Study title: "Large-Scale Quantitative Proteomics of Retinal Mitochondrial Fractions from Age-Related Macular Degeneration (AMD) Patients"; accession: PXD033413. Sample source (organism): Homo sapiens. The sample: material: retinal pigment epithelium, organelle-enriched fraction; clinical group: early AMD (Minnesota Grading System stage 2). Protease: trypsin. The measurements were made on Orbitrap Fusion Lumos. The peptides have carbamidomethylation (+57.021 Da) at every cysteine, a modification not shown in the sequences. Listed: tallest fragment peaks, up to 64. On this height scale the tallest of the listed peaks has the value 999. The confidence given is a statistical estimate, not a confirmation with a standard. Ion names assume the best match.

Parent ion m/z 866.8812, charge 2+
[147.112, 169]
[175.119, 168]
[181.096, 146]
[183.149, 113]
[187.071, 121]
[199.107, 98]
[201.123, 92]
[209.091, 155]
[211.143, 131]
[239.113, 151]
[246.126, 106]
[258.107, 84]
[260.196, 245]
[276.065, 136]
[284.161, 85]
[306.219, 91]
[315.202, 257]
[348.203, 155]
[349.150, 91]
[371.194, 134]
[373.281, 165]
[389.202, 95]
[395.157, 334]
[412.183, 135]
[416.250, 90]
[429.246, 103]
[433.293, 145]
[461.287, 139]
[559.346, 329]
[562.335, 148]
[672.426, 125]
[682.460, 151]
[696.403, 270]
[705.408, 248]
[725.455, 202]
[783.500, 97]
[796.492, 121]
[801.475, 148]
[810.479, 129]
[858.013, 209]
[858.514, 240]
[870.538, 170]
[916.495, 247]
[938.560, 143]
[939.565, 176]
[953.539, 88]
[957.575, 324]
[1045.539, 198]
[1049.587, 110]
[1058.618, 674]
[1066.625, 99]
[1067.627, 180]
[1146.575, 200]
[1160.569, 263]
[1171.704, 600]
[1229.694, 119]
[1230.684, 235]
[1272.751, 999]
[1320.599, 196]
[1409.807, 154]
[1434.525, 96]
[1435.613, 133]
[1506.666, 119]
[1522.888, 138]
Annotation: 147.11 = y1, 199.11 = a2, 209.09 = b2-H2O, 260.20 = y2, 373.28 = y3, 395.16 = b4-H2O, 559.35 = y5, 672.43 = y6, 801.48 = y7, 916.50 = y8, 1045.54 = y9, 1160.57 = y10, 1320.60 = y11, 1435.61 = y12, 1506.67 = y13
Ranking:
- EPADCDEDELGEILK	99%
Modified residues: only the fixed ones
Chemical formula: C71H113N17O31S
Mass error: -1.8 ppm
Bonds covered: 12 of 14
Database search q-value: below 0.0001
Source protein: Rod cGMP-specific 3',5'-cyclic phosphodiesterase subunit beta (PDE6B, P35913)
Observed mass: 1731.748 Da
Residues the ladder does not order: E1-P2, G11-E12
Looks chimeric with: LPLHTLTSSTPVVLVR/2 at m/z 867.02, with 175.12 = y1, 211.14 = b2, 461.29 = b4, 562.34 = b5, 682.46 = y6, 870.54 = y8, 957.58 = y9, 1058.62 = y10, 1171.70 = y11, 1272.75 = y12, 1409.81 = y13, 1522.89 = y14